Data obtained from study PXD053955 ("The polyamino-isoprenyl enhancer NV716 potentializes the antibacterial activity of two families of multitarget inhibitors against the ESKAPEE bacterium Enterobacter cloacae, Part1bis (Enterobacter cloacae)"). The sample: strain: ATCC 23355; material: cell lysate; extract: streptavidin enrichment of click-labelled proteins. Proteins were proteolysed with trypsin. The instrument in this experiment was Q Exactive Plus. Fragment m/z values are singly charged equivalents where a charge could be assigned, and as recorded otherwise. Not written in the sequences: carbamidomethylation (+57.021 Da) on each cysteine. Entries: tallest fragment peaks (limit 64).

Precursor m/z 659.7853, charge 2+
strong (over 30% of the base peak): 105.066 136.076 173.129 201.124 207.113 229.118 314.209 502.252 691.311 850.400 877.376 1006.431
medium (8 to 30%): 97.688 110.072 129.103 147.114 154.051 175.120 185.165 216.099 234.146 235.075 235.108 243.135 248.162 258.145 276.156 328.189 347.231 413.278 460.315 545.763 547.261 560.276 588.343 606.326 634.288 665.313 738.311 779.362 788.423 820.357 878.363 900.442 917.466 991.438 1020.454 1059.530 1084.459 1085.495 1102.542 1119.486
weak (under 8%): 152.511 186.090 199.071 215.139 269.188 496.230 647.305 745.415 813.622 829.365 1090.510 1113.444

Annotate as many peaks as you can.
147.114 y1 +K; 276.156 y2 +E; 502.252 y4 +PE; 665.313 y5 +Y; 779.362 y6 +N; 850.400 y7 +A; 1084.459 y9 +SM[+15.9949]; 235.108 b2 +AY; 129.103 y1-H2O; 258.145 y2-H2O; 647.305 y5-H2O; 207.113 a2; 136.076 imm(Y)

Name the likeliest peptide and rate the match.
AYSM[+15.9949]ANYPEEK
Match confidence: confident
Could also be: none close

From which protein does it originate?
Na(+)-translocating NADH-quinone reductase subunit F (nqrF, A0AAW6NN92), residues 210 to 220.

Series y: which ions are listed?
y1, y2, y4, y5, y6, y7 and y9.

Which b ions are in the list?
b2.

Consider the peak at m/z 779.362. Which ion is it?
The annotation at m/z 779.362 is y6, which stands for the last 6 residues (NYPEEK), charge 1+.